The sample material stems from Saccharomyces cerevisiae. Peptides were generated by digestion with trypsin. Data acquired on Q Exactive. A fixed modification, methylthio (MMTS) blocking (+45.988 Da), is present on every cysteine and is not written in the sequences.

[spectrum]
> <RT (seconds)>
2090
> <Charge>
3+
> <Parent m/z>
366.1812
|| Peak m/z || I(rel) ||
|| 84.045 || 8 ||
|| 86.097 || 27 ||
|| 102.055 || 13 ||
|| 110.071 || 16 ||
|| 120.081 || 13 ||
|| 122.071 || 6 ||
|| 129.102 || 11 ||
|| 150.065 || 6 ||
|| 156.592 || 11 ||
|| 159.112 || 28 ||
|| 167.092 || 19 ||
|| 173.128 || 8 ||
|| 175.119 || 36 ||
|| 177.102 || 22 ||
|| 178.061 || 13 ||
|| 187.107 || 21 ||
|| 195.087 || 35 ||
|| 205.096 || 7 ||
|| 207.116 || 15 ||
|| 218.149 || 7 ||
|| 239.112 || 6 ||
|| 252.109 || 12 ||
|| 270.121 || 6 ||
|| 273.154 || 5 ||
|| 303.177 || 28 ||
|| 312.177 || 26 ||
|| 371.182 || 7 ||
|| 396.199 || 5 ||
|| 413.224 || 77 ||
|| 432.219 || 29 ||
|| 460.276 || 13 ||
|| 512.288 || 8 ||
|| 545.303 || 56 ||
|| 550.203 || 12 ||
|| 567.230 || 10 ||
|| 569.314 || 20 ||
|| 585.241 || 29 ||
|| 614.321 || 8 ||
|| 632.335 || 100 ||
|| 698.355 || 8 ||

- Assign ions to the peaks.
  - 84.045: imm(E-H2O)
- 102.055: imm(E)
- 110.071: imm(H)
- 120.081: imm(F)
- 156.592: y2^2+
- 167.092: a2
- 175.119: y1
- 177.102: int GF-CO
- 195.087: b2
- 205.096: int GF
- 207.116: y3^2+
- 239.112: int TH
- 252.109: b3
- 312.177: y2
- 396.199: y3-NH3
- 413.224: y3
- 512.288: y4
- 567.230: b6-H2O
- 569.314: y5
- 585.241: b6
- 698.355: y6

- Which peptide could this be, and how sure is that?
  GHGFEGVTHR
Est. probability: 99%

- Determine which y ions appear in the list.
  y1, y2, y3, y4, y5 and y6.

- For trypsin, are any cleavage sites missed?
  No.

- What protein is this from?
  Large ribosomal subunit protein uL3 (RPL3, P14126), residues 223 to 232.